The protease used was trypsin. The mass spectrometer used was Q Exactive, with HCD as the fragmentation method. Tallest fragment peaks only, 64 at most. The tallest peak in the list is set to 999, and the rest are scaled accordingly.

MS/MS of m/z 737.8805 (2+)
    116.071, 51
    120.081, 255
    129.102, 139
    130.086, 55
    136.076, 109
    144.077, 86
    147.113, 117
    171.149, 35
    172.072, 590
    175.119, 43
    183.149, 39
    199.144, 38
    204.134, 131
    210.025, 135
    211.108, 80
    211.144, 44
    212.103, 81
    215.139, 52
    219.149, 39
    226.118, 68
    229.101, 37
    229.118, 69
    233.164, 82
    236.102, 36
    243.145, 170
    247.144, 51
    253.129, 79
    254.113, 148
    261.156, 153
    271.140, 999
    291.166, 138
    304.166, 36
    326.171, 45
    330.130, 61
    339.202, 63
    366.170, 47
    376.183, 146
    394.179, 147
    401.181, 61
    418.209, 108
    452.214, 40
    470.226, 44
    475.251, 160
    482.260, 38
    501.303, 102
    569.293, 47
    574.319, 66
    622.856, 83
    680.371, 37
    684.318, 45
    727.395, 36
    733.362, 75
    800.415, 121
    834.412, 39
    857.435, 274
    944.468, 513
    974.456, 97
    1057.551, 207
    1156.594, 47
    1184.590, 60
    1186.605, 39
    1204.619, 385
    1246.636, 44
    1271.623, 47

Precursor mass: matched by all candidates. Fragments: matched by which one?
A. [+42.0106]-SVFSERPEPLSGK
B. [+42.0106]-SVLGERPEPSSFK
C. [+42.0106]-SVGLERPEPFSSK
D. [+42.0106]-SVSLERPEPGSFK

Best fit: A
The counts of b and y ions that match are 11 for A, 3 for B, 3 for C and 3 for D.

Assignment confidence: 99%
Fragment assignments:
y1	147.11
y2	204.13
y3	291.17
y5	501.30
y7	727.40
y11	1246.64
b2	229.12
b3	376.18
b8	974.46
b10	1184.59
b11	1271.62
y1-H2O	129.10
y1-NH3	130.09
b2-H2O	211.11
b6-NH3++	366.17
a10	1156.59
immonium F	120.08